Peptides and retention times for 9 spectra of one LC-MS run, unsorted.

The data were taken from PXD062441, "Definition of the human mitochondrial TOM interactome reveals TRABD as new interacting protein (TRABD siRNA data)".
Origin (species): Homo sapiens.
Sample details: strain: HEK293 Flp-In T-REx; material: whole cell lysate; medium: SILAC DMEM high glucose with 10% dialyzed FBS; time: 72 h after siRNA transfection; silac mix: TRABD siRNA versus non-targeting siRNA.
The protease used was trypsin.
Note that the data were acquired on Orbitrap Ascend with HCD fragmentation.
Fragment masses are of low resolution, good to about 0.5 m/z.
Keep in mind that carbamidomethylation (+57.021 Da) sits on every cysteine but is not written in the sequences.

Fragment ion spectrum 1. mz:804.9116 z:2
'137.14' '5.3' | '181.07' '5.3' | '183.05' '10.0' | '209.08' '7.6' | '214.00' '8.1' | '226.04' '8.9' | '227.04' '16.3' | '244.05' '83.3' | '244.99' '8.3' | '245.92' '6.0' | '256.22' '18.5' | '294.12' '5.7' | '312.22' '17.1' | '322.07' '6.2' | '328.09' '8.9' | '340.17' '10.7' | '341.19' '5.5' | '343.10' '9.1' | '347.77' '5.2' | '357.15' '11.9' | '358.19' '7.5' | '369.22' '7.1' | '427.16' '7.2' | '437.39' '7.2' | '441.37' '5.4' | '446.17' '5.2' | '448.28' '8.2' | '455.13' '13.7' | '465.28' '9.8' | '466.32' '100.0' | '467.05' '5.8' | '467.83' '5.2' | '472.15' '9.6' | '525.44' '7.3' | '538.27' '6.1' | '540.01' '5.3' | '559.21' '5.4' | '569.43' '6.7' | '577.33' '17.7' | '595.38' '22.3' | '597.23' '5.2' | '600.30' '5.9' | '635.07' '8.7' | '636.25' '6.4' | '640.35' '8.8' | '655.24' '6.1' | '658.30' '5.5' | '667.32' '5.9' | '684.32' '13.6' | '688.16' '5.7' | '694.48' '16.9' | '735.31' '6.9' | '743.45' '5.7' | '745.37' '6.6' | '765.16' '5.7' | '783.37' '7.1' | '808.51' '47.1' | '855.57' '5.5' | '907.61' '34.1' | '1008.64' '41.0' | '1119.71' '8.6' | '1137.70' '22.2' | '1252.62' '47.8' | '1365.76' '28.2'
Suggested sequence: DQLDETVNVEPLTK[Label:13C(6)15N(2)] - 99%
Fragment assignments: y4 466.32, b2 244.05, y11 1252.62, y7 808.51, y9 1008.64, y8 907.61, y12 1365.76, y5 595.38, y10 1137.70, y2 256.22, y5-H2O 577.33, y6 694.48, b2-NH3 227.04, b4-NH3 455.13, b6-H2O 684.32, b3 357.15, b3-NH3 340.17, b4 472.15, b2-H2O 226.04, y10-H2O 1119.71, y4-H2O 448.28, y3 369.22, b7-H2O 783.37, y10^2+ 569.43, y1-H2O 137.14
Elution time: 48.7 minutes

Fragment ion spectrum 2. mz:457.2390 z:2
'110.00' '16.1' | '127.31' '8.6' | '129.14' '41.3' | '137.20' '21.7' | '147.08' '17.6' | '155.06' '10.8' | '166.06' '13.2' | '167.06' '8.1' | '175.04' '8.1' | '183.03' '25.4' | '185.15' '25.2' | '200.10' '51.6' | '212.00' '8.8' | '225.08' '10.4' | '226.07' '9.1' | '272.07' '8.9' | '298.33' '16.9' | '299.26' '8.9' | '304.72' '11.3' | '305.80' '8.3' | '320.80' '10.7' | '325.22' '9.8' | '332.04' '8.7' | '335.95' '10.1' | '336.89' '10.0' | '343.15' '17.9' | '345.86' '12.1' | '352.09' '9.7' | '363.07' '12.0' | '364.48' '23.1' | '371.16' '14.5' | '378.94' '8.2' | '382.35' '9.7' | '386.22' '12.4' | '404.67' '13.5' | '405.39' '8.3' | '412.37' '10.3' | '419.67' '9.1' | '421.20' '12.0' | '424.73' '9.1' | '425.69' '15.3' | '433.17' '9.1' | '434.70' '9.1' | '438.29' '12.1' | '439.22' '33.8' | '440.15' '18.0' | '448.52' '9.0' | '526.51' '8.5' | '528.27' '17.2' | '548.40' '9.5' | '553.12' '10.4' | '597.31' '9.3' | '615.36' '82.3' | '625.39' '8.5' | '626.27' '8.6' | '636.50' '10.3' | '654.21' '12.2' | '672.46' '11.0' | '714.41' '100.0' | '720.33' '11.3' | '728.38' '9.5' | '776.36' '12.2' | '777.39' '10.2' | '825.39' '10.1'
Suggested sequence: AQVSGQSAR[Label:13C(6)15N(4)] - 99%
Fragment assignments: y7 714.41, y6 615.36, b2 200.10, b2-NH3 183.03, y1 185.15, y3 343.15, y5 528.27, b4 386.22, y8-NH3 825.39, y3-H2O 325.22, y6-H2O 597.31, precursor-H2O^2+ 448.52
Elution time: 10.5 minutes

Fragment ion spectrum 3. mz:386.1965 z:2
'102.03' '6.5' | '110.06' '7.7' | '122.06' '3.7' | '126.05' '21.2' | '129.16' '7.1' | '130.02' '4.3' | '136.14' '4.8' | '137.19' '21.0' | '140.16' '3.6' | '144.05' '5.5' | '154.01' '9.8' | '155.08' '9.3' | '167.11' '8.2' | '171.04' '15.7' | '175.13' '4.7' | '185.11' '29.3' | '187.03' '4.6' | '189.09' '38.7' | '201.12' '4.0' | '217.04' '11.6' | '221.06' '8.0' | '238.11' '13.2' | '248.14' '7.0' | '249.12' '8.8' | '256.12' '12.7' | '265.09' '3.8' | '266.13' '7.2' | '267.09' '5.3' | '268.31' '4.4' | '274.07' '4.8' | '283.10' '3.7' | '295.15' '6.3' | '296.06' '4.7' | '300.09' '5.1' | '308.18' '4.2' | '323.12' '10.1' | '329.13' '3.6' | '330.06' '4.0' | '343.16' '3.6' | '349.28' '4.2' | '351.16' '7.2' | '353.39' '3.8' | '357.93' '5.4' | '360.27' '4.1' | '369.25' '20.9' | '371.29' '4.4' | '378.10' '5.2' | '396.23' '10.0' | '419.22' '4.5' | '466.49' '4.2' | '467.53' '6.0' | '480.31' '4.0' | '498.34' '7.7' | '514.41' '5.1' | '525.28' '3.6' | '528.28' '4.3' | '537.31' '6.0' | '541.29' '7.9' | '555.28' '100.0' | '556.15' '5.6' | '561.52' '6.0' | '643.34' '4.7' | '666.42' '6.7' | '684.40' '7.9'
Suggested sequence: SEGEIAR[Label:13C(6)15N(4)] - 99%
Fragment assignments: y5 555.28, a2 189.09, y1 185.11, y3 369.25, y2-H2O 238.11, y2 or b3-H2O 256.12, b2 217.04, y1-H2O 167.11, y6 684.40, y6-H2O 666.42, y5-H2O 537.31, y5 isotope 556.15, b3 274.07, y4-H2O 480.31
Elution time: 12.4 minutes

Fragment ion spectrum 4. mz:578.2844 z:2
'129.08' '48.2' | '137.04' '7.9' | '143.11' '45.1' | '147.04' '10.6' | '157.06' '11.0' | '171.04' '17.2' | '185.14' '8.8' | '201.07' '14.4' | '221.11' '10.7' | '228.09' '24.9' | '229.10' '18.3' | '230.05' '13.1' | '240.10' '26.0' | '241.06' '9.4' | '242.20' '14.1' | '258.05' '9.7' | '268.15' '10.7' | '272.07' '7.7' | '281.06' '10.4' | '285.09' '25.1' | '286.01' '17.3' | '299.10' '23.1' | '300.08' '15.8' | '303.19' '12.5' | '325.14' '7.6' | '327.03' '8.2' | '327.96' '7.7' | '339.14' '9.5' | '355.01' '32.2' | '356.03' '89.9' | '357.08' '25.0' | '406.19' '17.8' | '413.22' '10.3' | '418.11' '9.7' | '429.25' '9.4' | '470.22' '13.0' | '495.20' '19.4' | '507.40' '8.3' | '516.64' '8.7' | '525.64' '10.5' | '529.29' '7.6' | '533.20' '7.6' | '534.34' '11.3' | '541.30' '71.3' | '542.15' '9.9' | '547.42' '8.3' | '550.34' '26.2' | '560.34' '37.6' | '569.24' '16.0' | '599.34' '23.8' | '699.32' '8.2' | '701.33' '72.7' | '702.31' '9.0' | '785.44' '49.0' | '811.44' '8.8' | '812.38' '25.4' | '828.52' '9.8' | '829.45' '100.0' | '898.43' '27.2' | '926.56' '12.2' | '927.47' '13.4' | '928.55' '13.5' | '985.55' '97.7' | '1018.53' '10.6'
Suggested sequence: AVGVQCPVCR[Label:13C(6)15N(4)] - 99%
Fragment assignments: y6 829.45, y8 985.55, y5 701.33, y4 541.30, a2 143.11, y6-NH3 812.38, b3 228.09, b2 171.04, precursor-H2O^2+ 569.24, y7 928.55, y4 isotope 542.15, y5 isotope 702.31, y1 185.14, b8 811.44, b4 or y2-H2O 327.03
Elution time: 25.6 minutes

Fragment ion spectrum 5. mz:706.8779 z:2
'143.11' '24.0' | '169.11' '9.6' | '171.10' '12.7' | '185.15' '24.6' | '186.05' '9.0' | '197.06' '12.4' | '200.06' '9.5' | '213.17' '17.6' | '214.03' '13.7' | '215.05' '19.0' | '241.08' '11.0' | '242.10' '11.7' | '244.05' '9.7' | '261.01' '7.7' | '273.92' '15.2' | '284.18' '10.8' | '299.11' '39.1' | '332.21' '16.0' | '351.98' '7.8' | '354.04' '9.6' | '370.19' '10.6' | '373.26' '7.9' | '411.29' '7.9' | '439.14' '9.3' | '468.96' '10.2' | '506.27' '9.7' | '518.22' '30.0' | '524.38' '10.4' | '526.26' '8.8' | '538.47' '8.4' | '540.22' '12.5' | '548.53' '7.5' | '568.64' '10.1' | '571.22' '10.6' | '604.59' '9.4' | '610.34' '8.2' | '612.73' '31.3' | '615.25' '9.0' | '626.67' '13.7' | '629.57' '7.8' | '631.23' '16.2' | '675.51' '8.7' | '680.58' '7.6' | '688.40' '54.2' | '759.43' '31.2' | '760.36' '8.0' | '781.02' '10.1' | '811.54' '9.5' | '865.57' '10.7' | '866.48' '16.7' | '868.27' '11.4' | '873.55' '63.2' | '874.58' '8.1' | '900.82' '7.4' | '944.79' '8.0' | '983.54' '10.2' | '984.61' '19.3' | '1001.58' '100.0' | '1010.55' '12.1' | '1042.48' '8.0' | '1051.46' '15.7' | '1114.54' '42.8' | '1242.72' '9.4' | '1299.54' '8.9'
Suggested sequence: VAQIQNAGLGEFR[Label:13C(6)15N(4)] - 99%
Fragment assignments: y9 1001.58, y8 873.55, y6 688.40, y10 1114.54, b3 299.11, y7 759.43, y4 518.22, y1 185.15, a2 143.11, y5 631.23, y2 332.21, b2 171.10, b5 540.22, y9-H2O 983.54, y11 1242.72, y8 isotope 874.58, y7 isotope 760.36
Elution time: 46.1 minutes

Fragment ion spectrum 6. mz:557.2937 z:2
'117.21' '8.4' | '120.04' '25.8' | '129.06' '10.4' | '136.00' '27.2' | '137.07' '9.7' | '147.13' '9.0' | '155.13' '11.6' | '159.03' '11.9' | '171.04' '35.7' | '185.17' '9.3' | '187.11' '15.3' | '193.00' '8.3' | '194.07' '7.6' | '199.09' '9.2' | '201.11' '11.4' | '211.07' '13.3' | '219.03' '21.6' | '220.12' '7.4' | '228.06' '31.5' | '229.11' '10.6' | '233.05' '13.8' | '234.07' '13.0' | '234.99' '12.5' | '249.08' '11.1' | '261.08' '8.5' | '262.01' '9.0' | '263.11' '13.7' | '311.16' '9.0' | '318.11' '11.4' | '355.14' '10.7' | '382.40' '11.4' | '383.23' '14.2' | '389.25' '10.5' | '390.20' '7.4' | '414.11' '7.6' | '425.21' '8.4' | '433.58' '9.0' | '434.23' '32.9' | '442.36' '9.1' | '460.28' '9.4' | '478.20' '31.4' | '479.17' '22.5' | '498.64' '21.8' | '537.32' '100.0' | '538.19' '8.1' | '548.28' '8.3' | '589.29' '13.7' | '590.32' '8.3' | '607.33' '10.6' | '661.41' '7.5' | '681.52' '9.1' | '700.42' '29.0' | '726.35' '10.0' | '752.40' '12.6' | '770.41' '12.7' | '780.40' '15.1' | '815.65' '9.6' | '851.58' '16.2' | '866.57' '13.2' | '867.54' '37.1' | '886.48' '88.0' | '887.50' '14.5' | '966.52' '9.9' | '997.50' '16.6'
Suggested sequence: VQWYPEGVK[Label:13C(6)15N(2)] - 99%
Fragment assignments: y5 537.32, y7 886.48, b2 228.06, y6 700.42, Imm-Y 136.00, y8-NH3 997.50, y7 isotope 887.50, b2-NH3 211.07, Imm-W 159.03, y1 155.13, y3 311.16, precursor-H2O^2+ 548.28, y5 isotope 538.19, b3 414.11
Elution time: 41.3 minutes

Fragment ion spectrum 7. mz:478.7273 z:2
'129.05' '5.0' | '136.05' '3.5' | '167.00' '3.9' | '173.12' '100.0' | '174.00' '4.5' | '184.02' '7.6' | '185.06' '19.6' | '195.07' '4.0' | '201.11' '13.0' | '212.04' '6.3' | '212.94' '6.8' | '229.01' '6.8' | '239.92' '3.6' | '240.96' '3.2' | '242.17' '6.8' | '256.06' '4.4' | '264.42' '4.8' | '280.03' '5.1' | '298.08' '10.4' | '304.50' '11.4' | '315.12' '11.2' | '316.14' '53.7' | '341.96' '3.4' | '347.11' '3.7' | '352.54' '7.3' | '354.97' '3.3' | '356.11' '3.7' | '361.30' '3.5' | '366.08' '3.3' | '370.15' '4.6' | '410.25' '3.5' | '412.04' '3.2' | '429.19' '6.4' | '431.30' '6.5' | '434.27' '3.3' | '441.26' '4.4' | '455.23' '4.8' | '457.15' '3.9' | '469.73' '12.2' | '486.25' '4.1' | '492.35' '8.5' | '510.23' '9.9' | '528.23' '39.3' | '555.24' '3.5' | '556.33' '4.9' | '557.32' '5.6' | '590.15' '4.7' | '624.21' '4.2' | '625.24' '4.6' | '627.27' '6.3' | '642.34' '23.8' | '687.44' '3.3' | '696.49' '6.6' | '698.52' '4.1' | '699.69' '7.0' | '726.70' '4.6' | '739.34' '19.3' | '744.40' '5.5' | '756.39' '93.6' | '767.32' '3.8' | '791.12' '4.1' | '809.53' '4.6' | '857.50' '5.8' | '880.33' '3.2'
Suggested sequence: SINNPDMR[Label:13C(6)15N(4)] - 99%
Fragment assignments: a2 173.12, y6 756.39, y2 316.14, y4 528.23, y5 642.34, y1 185.06, y6-NH3 739.34, b2 201.11, precursor-H2O^2+ 469.73, b3 315.12, b3-NH3 298.08, y4-H2O 510.23, y3 431.30, b4 429.19, y5-NH3 625.24
Elution time: 18.3 minutes

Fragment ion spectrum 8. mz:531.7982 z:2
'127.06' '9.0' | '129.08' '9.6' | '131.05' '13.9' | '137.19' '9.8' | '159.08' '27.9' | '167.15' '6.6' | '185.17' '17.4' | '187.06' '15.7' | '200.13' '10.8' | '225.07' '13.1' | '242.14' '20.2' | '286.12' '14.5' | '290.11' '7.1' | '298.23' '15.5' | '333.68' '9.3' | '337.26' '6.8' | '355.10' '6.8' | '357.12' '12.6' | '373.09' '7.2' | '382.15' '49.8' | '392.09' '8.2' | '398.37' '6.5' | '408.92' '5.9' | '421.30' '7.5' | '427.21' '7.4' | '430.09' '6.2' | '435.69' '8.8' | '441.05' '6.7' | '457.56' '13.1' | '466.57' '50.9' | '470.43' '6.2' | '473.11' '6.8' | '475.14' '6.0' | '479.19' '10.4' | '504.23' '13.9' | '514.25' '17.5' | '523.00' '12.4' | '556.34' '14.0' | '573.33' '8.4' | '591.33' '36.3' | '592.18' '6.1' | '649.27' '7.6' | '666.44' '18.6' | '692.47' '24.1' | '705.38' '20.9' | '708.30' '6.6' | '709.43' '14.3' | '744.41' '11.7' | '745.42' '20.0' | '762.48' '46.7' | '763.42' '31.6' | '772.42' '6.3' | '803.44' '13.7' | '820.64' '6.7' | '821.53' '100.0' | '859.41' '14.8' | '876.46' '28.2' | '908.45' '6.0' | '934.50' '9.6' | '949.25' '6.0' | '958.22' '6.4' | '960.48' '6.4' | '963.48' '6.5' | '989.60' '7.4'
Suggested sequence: LQEK[Label:13C(6)15N(2)]EELR[Label:13C(6)15N(4)] - 99%
Fragment assignments: y6 821.53, y5 692.47, b2 242.14, y1 185.17, y2 298.23, y4 556.34, y6-H2O 803.44, b2-NH3 225.07, precursor-H2O^2+ 523.00, y3 427.21, y1-H2O 167.15
Elution time: 16.8 minutes

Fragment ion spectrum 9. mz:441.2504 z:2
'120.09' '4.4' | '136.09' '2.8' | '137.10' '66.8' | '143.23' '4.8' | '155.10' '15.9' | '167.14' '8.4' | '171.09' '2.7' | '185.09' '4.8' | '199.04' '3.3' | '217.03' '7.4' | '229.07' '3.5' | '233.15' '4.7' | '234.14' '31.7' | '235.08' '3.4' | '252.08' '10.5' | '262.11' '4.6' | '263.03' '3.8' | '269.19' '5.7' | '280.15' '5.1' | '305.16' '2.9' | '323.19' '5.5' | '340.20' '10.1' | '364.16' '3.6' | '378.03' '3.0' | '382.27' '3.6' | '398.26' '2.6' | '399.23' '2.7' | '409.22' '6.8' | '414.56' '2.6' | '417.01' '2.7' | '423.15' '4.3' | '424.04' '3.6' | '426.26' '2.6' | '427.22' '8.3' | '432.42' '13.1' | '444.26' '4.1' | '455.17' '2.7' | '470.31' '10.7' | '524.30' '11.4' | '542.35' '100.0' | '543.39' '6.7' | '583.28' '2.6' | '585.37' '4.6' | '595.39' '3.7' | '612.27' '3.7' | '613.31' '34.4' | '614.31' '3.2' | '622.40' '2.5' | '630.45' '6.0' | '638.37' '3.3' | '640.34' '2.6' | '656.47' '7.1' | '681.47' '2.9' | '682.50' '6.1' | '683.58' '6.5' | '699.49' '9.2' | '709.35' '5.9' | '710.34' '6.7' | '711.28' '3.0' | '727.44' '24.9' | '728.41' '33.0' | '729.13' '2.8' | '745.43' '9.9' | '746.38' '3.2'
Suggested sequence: R[Label:13C(6)15N(4)]LFDANK[Label:13C(6)15N(2)] - 99%
Fragment assignments: b4 542.35, y1-H2O 137.10, b5 613.31, b6 727.44, y1 155.10, precursor-H2O^2+ 432.42, b4-H2O 524.30, y2-NH3 or a2 252.08, y3 340.20, b3 427.22, b3-H2O 409.22, b4 isotope 543.39, b6-NH3 710.34, b6-H2O 709.35, y2 269.19, y3-NH3 323.19, b2 280.15, b2-H2O 262.11, Imm-F 120.09, b5-H2O 595.39, b5 isotope 614.31, b6-NH3 isotope 711.28, y4 455.17, a3 399.23
Elution time: 18.2 minutes